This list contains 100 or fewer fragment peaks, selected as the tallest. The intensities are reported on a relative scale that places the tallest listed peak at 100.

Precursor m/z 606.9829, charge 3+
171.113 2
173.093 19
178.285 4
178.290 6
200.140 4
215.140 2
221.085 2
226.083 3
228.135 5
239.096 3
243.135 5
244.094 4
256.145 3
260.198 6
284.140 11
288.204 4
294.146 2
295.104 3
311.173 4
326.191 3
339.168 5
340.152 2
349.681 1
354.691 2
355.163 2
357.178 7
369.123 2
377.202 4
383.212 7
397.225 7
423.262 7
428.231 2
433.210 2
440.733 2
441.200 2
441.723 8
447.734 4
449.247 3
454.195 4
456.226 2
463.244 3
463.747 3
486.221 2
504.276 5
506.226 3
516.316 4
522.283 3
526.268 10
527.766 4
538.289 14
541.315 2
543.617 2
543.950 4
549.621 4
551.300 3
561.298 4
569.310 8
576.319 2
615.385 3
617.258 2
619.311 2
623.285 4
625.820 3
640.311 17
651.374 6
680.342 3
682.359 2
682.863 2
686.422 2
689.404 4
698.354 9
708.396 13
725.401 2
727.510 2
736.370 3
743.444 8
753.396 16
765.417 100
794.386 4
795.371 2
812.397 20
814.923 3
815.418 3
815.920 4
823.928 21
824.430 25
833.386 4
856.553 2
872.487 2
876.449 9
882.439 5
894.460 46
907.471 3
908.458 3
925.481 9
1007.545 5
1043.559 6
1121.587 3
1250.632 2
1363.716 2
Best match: TAPWLENLEGGIDYLK [near certain]
PTMs: none
Chemical formula: C84H127N19O26
Calculated mass: 1817.9200 Da
Mass error: +3.8 ppm
Cleavages seen: 12 of 15
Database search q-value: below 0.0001
Protein: Nitrite reductase (NADH) large subunit (nirB, P08201)
Organism: Escherichia coli
Fragment assignments:
ion	m/z
int GI	171.113
b2	173.093
int NL-CO	200.140
int LE-CO	215.140
int EN-H2O	226.083
int NL	228.135
int LE	243.135
int EN	244.094
int PW-CO	256.145
y2	260.198
int PW	284.140
y5²⁺	326.191
int LEN-H2O	339.168
int LEN	357.178
y7²⁺	383.212
int PWL	397.225
y3	423.262
a4	428.231
y8²⁺	447.734
b4	456.226
int ENLE	486.221
y9²⁺	504.276
int PWLE	526.268
y4	538.289
a5	541.315
y14³⁺	549.621
b5-H2O	551.300
y10²⁺	561.298
b5	569.310
y11²⁺	625.820
int PWLEN	640.311
y5	651.374
b6-H2O	680.342
y12²⁺	682.359
y12²⁺ 13C	682.863
b6	698.354
y6	708.396
int PWLENL	753.396
y7	765.417
b7-H2O	794.386
b7-NH3	795.371
b7	812.397
y14-H2O²⁺	814.923
y14-NH3²⁺	815.418
y14-NH3²⁺ 13C	815.920
y14²⁺	823.928
y14²⁺ 13C	824.430
y8-H2O	876.449
y8	894.460
b8-H2O	907.471
b8-NH3	908.458
b8	925.481
y9	1007.545
y10	1121.587
y11	1250.632
y12	1363.716

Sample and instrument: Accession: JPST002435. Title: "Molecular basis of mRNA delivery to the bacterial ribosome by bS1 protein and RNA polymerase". Sample species: Escherichia coli. Sample details: fraction: peptide SEC fraction 10. The digesting enzyme was trypsin. Mass spectrometer Orbitrap Fusion Lumos, fragmentation HCD.